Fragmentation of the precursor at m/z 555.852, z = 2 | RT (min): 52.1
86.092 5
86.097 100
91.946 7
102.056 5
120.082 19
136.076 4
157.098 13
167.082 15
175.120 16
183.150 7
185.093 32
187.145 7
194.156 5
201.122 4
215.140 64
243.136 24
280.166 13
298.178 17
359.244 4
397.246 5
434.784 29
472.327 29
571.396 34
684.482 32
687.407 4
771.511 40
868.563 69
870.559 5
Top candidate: IEPSLVILAR
Posterior probability: 99%
Mods: none
Chemical formula: C51H91N13O14
Monoisotopic mass: 1109.6808 Da
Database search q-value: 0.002
Source protein: Ubiquitin-ribosomal protein eL40 fusion protein (ubqB, P14794)
Residues: 77-86
Taxon: Dictyostelium discoideum
Assignments: immonium L/I (86.097), y8 (868.563), a2 (215.140), y7 (771.511), y5 (571.396), y6 (684.482), internal PS (185.093), y8^2 (434.784), y4 (472.327), b2 (243.136), internal PSL (298.178), y1 (175.120), internal PS-18 (167.082), internal PSL-18 (280.166), internal PS-28 (157.098), internal PSLV (397.246), immonium E (102.056), y3 (359.244)

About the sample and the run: The sample originates from Dictyostelium discoideum. Peptides were produced with trypsin as the protease. Fragmentation: HCD; instrument: Q Exactive.